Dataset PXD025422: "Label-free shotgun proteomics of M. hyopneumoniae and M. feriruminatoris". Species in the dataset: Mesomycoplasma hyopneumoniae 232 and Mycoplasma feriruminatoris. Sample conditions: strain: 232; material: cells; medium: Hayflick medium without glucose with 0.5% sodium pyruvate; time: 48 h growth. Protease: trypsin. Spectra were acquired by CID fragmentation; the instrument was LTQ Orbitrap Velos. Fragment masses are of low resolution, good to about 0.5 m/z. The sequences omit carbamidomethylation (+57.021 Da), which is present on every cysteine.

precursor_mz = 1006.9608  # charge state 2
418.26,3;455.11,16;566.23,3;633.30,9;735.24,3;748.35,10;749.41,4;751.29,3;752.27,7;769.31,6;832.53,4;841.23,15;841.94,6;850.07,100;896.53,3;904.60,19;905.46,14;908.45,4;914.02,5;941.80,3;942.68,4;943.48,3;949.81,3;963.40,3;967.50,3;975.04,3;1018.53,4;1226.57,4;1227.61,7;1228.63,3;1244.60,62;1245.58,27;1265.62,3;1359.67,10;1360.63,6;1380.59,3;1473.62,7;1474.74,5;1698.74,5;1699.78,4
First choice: GEQPQNDPENGVDSQLSAK (99%)
Theoretical neutral mass: 2011.9083 Da
Cleavages seen: 10 of 18
From protein: Large ribosomal subunit protein uL22 (rplV, Q601K9)
Protein's organism: Mesomycoplasma hyopneumoniae
Ion assignments:
418.26,3 = y4;455.11,16 = unassigned;566.23,3 = unassigned;633.30,9 = y6;735.24,3 = unassigned;748.35,10 = y7;749.41,4 = y7 isotope;751.29,3 = b7-H2O;752.27,7 = b7-NH3;769.31,6 = b7;832.53,4 = unassigned;841.23,15 = y16-H2O++ or y16-NH3++;841.94,6 = unassigned;850.07,100 = y16++;896.53,3 = unassigned;904.60,19 = y9;905.46,14 = y9 isotope;908.45,4 = unassigned;914.02,5 = y17++;941.80,3 = unassigned;942.68,4 = unassigned;943.48,3 = unassigned;949.81,3 = unassigned;963.40,3 = unassigned;967.50,3 = unassigned;975.04,3 = unassigned;1018.53,4 = y10;1226.57,4 = y12-H2O;1227.61,7 = y12-NH3;1228.63,3 = y12-NH3 isotope;1244.60,62 = y12;1245.58,27 = y12 isotope;1265.62,3 = b12;1359.67,10 = y13;1360.63,6 = y13 isotope;1380.59,3 = b13;1473.62,7 = y14;1474.74,5 = y14 isotope;1698.74,5 = y16;1699.78,4 = y16 isotope